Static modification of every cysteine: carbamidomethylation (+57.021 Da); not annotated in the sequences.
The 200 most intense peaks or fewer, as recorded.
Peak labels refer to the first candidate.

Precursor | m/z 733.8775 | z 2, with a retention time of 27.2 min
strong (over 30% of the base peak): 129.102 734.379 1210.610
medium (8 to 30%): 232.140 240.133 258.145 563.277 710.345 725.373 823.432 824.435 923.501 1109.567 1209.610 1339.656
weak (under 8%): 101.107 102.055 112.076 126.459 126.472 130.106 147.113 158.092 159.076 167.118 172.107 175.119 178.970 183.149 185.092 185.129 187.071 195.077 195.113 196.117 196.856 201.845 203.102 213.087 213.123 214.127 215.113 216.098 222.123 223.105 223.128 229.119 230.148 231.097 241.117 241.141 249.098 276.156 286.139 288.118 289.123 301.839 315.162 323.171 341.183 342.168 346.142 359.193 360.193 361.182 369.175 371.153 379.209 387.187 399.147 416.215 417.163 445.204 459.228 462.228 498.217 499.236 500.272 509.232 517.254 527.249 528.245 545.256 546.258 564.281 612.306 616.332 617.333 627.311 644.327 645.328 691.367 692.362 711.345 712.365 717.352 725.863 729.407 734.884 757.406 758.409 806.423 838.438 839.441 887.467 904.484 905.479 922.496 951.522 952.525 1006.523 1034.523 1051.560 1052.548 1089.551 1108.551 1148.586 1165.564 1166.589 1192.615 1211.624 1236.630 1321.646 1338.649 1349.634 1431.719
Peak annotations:
a1 101.107
immonium E 102.055
y1-NH3 158.092
int. TG 159.076
y1 175.119
int. TT-H2O 185.092
int. GE 187.071
int. TT 203.102
int. ET-H2O 213.087
y2-NH3 215.113
int. EV 229.119
a2 230.148
int. ET 231.097
y2 232.140
b2-H2O 240.133
b2-NH3 241.117
b2 258.145
int. GEV 286.139
int. ETG 288.118
int. ETG 13C 289.123
b3-H2O 341.183
b3-NH3 342.168
b3 359.193
b3 13C 360.193
y3 361.182
b7++ 379.209
int. TGEV 387.187
b4 416.215
int. ETGE 417.163
y4-NH3 445.204
y4 462.228
b5-H2O 527.249
b5 545.256
b5 13C 546.258
y5 563.277
y5 13C 564.281
a6 616.332
a6 13C 617.333
b6 644.327
b6 13C 645.328
y6 710.345
y6 13C 711.345
p-NH3++ 725.373
b7 757.406
b7 13C 758.409
y7 823.432
y7 13C 824.435
b8 904.484
y8-NH3 905.479
y8 922.496
y9-NH3 1034.523
b10-NH3 1089.551
y10 1108.551
y11 1209.610
y12 1338.649
Interpretation: KETGEVLFTTEGR - 0.99
Calculated mass: 1465.7413 Da
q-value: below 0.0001
Organism: Sordaria macrospora
Measured neutral mass: 1465.740 Da
Order taken from the database: none

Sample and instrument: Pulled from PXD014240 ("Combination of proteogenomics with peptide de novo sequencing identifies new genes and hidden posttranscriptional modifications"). The origin of the sample is Sordaria macrospora. Recorded for this sample: strain: R19027 (wild type); genotype: wild type; genome: PRJNA391581; material: mycelium; time: 7 days; medium: BMM liquid medium; method: trypsin digestion, pH 8. Proteolysis was carried out with trypsin.